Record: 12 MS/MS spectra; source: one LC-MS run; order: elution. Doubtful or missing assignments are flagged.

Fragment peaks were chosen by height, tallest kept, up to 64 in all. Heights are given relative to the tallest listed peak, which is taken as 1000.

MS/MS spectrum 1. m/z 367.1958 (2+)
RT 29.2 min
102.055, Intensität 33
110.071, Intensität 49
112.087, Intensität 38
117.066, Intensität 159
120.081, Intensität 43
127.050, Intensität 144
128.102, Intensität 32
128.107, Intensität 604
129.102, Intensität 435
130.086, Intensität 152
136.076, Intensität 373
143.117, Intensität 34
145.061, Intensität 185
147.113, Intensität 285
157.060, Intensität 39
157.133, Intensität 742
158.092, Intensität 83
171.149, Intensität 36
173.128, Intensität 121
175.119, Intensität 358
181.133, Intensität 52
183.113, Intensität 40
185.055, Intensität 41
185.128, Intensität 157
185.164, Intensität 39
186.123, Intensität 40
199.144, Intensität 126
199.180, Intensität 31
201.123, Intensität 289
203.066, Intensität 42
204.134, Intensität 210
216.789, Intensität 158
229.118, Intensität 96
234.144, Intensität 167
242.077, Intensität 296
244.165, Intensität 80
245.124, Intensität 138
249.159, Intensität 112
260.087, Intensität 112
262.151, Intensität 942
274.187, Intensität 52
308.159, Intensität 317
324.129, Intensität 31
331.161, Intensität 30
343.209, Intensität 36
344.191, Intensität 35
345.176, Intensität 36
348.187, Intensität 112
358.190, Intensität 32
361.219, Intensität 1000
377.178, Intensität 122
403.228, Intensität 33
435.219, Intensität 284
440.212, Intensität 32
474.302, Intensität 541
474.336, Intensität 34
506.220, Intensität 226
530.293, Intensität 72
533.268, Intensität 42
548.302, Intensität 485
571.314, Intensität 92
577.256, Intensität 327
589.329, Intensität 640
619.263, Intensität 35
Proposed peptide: GSDIVSR
Probability: 0.98
PTMs: none
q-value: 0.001
Peak identities: y1 (175.119), y2 (262.151), y3 (361.219), y4 (474.302), y5 (589.329), b2 (145.061), b3 (260.087), y1-NH3 (158.092), y2-NH3 (245.124), y3-H2O (343.209), y3-NH3 (344.191), y5-H2O (571.314), b2-H2O (127.050), b3-H2O (242.077), a2 (117.066), p-H2O^2 (358.190), internal SD-H2O (185.055), internal DI-CO (201.123), internal SD (203.066), internal DI (229.118), immonium R-NH3 (112.087)

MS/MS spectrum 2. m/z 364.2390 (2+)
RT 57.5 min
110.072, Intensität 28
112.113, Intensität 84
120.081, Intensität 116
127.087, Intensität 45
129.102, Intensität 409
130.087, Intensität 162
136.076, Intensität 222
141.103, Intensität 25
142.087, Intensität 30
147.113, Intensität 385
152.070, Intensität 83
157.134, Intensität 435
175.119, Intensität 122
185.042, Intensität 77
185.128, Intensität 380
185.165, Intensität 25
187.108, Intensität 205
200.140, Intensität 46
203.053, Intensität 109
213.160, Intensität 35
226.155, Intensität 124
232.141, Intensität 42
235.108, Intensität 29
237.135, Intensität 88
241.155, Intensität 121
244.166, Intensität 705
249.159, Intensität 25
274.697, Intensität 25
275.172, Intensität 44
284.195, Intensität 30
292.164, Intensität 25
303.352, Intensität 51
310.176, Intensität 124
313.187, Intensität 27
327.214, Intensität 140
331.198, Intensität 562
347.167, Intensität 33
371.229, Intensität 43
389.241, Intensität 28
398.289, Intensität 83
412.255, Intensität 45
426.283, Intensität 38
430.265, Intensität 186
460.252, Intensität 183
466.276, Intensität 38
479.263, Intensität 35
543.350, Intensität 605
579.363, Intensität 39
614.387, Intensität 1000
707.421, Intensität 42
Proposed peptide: IALVSPK
Probability: 0.99
PTMs: none
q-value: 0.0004
Peak identities: y1 (147.113), y2 (244.166), y3 (331.198), y4 (430.265), y5 (543.350), y6 (614.387), b2 (185.128), y1-H2O (129.102), y1-NH3 (130.087), y2-H2O (226.155), y3-H2O (313.187), y4-H2O (412.255), a2 (157.134), internal LV-CO (185.165), internal VS (187.108), internal LV (213.160), internal ALV (284.195), internal ALVS (371.229)

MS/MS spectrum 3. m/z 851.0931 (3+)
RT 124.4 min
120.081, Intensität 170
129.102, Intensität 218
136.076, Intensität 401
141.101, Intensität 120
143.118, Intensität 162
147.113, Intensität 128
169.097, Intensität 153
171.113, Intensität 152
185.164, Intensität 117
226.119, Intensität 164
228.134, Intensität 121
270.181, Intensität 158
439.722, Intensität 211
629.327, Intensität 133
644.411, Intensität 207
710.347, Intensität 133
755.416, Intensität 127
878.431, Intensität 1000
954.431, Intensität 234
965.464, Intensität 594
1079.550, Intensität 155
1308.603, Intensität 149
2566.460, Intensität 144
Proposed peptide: AVVFKVPGETNTDDLSPASEAFTR
Probability: 0.90
PTMs: none
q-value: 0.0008
Peak identities: y6 (710.347), y8 (878.431), y8^2 (439.722), y9 (965.464), y12 (1308.603), y18^2 (954.431), b2 (171.113), b3 (270.181), b6 (644.411), a2 (143.118), internal PA-CO (141.101), internal PA (169.097), immonium F (120.081)

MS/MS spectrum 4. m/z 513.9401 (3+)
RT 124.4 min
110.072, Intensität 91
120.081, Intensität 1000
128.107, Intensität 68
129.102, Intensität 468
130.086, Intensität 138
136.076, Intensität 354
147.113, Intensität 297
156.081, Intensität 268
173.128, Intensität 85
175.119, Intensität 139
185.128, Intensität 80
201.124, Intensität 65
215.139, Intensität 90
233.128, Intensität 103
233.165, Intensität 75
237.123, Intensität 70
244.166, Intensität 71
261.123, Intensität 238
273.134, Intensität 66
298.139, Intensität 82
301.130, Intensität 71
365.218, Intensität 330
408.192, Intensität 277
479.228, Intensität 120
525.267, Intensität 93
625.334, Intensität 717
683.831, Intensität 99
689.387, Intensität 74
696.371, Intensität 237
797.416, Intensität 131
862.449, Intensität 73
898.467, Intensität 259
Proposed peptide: AGVDSIVTTAPYFAK
Probability: 0.90
PTMs: none
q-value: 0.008
Peak identities: y1 (147.113), y3 (365.218), y5 (625.334), y6 (696.371), y7 (797.416), y8 (898.467), y1-H2O (129.102), y1-NH3 (130.086), y2-NH3 (201.124), b6-H2O (525.267), internal PY-CO (233.128), internal PY (261.123), internal PYF (408.192), internal APYF (479.228), immonium F (120.081), immonium Y (136.076)

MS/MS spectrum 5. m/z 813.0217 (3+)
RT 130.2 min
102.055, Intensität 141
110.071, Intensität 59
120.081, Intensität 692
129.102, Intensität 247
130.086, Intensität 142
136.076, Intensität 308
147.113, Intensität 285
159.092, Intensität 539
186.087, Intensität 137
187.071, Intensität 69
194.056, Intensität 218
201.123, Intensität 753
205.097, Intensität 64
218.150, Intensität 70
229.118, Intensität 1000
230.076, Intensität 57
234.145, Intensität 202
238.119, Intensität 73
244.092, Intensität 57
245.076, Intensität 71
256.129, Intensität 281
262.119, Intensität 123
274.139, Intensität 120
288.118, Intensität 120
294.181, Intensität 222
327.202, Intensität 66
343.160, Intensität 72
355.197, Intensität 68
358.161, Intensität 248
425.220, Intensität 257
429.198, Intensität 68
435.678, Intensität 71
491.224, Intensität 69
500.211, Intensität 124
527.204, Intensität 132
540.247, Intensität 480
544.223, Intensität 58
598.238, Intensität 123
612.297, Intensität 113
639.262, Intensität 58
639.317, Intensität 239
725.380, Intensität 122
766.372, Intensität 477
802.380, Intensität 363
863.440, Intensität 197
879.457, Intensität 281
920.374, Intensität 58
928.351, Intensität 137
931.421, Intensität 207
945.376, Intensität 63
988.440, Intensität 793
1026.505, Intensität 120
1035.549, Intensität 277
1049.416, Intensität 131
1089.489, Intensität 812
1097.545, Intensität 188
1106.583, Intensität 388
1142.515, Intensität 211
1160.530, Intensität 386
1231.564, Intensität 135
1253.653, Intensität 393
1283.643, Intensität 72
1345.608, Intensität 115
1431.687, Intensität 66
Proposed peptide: VEEADENTGFNAATGEYVDMFK
Probability: 0.99
PTMs: none
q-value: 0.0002
Peak identities: y1 (147.113), y2 (294.181), y3 (425.220), y4 (540.247), y5 (639.317), y6 (802.380), y7 (931.421), y8 (988.440), y9 (1089.489), y10 (1160.530), y11 (1231.564), y12 (1345.608), b2 (229.118), b3 (358.161), b4 (429.198), b5 (544.223), b9 (945.376), y1-H2O (129.102), y1-NH3 (130.086), y10-H2O (1142.515), b9-NH3 (928.351), a2 (201.123), internal NA (186.087), internal AD (187.071), internal GF (205.097), internal EN (244.092), internal DE (245.076), internal FN (262.119), internal TGE (288.118), immonium E (102.055), immonium F (120.081), immonium Y (136.076)

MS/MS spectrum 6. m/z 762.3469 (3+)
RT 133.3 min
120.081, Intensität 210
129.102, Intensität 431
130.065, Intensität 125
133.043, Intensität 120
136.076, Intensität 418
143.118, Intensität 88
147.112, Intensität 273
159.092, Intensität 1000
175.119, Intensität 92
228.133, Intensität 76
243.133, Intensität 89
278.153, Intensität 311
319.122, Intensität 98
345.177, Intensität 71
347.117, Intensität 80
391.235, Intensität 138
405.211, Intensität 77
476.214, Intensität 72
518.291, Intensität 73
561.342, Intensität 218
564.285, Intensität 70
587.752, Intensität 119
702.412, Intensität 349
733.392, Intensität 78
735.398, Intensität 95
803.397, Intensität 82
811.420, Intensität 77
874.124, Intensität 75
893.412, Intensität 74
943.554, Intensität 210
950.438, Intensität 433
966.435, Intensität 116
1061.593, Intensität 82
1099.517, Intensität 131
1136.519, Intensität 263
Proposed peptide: TDKM[Oxidation]PTLWC[Carbamidomethyl]WGC[Carbamidomethyl]GDGIIMK
Probability: 0.98
PTMs: oxidation on M4, carbamidomethylation on C9 and carbamidomethylation on C12
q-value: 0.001
Peak identities: y1 (147.112), y2 (278.153), y3 (391.235), y5 (561.342), y7 (733.392), y8 (893.412), y9 (950.438), y10 (1136.519), b3 (345.177), b7 (803.397), y1-H2O (129.102), internal WC[Carbamidomethyl]-CO (319.122), internal WC[Carbamidomethyl] (347.117), immonium C(cam) (133.043), immonium W (159.092)

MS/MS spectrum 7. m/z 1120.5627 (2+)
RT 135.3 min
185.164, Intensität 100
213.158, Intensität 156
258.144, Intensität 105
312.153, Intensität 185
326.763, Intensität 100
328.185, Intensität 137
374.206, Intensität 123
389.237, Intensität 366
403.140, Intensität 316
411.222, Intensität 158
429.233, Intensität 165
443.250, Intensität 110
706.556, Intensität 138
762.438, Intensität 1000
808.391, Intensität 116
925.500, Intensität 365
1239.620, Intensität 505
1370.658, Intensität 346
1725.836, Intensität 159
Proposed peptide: IVDTLAEQMGEQYPYLLEK
Probability: 0.90
PTMs: none
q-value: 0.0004
Peak identities: y3 (389.237), y6 (762.438), y7 (925.500), y10 (1239.620), y11 (1370.658), b2 (213.158), b3 (328.185), b4 (429.233), y2-H2O (258.144), b4-H2O (411.222), a2 (185.164), internal PYL (374.206)

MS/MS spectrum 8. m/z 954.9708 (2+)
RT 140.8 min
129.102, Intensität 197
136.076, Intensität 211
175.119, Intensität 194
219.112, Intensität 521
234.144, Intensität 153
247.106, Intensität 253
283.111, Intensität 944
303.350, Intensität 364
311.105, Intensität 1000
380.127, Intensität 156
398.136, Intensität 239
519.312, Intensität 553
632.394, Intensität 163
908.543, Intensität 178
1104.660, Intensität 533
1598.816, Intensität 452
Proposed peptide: M[Oxidation]YSYDEPVYLISVVSK
Probability: 0.90
PTMs: oxidation on M1
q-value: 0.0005
Peak identities: y2 (234.144), y5 (519.312), y6 (632.394), y8 (908.543), y10 (1104.660), y14 (1598.816), b2 (311.105), b3 (398.136), y1-H2O (129.102), b2-CH4SO (247.106), b3-H2O (380.127), a2 (283.111), immonium Y (136.076)

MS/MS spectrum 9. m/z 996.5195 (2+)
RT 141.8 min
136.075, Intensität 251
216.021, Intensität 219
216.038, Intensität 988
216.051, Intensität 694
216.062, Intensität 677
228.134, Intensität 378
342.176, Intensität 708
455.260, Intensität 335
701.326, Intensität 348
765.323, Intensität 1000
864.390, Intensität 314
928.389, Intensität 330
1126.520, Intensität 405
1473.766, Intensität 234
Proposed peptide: LNNIIANLVVYPENM[Oxidation]MK
Probability: 0.45
Could also be: LNNIIANLVVYPENMM[Oxidation]K (confidence 0.45)
The fragments leave the site open.
Peak identities, taking the likeliest candidate: y6 (765.323), y7 (928.389), y9 (1126.520), b2 (228.134), b3 (342.176), b4 (455.260), y6-CH4SO (701.326), y7-CH4SO (864.390), y13-CH4SO (1473.766), immonium Y (136.075)

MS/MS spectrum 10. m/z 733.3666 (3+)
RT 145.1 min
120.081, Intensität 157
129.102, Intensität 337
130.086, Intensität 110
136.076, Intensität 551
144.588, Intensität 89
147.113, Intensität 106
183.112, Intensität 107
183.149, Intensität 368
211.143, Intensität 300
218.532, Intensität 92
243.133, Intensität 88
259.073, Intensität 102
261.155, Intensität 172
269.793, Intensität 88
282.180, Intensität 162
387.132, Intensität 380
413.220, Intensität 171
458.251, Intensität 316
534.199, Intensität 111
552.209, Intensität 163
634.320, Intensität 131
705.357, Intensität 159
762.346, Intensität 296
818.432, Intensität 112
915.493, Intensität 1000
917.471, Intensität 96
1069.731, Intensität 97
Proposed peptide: EM[Oxidation]QFPIYGTSLPLAMIENK
Probability: 0.90
PTMs: oxidation on M2
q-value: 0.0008
Peak identities: y1 (147.113), y2 (261.155), y5 (634.320), y6 (705.357), y8 (915.493), y8^2 (458.251), b4 (552.209), b6 (762.346), y1-H2O (129.102), y1-NH3 (130.086), b2-H2O (259.073), b3-H2O (387.132), b4-H2O (534.199), internal PI-CO (183.149), internal PI (211.143), internal IE (243.133), internal PLA (282.180), internal PLAM (413.220), immonium F (120.081), immonium Y (136.076)

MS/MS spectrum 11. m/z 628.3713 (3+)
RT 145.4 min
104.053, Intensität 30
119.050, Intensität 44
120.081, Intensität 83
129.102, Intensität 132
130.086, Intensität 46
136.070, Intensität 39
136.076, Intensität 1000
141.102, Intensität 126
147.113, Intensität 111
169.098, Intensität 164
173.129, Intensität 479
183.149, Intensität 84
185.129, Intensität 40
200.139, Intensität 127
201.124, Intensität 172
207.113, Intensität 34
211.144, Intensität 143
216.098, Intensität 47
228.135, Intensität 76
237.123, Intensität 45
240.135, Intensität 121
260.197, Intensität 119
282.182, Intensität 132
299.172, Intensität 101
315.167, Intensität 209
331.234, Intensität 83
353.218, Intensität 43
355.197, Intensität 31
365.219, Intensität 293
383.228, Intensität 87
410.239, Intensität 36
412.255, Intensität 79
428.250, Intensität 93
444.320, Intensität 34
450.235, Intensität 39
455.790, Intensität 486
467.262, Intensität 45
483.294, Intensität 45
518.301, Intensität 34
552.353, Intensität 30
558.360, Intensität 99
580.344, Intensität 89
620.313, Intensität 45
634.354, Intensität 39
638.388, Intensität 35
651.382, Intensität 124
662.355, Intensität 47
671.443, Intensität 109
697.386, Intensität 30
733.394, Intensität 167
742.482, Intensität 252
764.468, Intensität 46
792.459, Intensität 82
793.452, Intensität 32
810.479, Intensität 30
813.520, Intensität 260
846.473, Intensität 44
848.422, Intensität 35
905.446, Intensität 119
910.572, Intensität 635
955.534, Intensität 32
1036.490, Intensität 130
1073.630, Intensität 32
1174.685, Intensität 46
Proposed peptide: TVNLPLATYPAALNLAIK
Probability: 0.99
PTMs: none
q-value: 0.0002
Peak identities: y1 (147.113), y2 (260.197), y3 (331.234), y4 (444.320), y5 (558.360), y6 (671.443), y7 (742.482), y8 (813.520), y9 (910.572), y9^2 (455.790), y10 (1073.630), y11 (1174.685), b2 (201.124), b3 (315.167), b4 (428.250), b6 (638.388), b8 (810.479), y1-H2O (129.102), y1-NH3 (130.086), b4-H2O (410.239), b8-H2O (792.459), b8-NH3 (793.452), b9-H2O (955.534), a2 (173.129), internal PA-CO (141.102), internal PA (169.098), internal LP-CO (183.149), internal LA (185.129), internal NL-CO (200.139), internal LP (211.144), internal NL (228.135), internal PAA (240.135), internal PLA (282.182), internal ALN (299.172), internal PAAL (353.218), internal PLAT (383.228), internal ALNL (412.255), internal PAALN (467.262), internal PAALNL (580.344), immonium Y (136.076)

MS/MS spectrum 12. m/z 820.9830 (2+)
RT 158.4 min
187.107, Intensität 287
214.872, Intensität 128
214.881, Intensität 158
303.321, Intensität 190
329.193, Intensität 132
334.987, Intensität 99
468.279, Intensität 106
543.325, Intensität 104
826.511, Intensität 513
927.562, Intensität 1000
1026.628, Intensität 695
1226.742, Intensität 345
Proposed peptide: SVVESLVTGLLTIGPR
Probability: 0.90
PTMs: none
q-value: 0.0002
Peak identities: y3 (329.193), y5 (543.325), y8 (826.511), y9 (927.562), y10 (1026.628), y12 (1226.742), b2 (187.107)

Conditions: The material is from Nautilia sp. PV-1. The study examines how hydrostatic pressure affects protein expression in a piezophilic, thermophilic, chemolithoautotrophic deep-sea vent bacterium. Cells were grown in a high-pressure continuous culture at high pressure (20 MPa) and low pressure, and in low-pressure batch culture, and compared by label-free spectral-counting proteomics with two biological and two technical replicates. Cells lysed in Laemmli buffer with sonication and urea, SDS-PAGE gel bands trypsin-digested, peptides desalted on a precolumn and separated on a 75 µm nano column; label-free spectral counting on Q Exactive HF with nanoelectrospray. Recorded for this sample: strain: PV-1; material: cells; genome: NZ_CP026530. The proteins underwent trypsin digestion. Acquired on Q Exactive HF.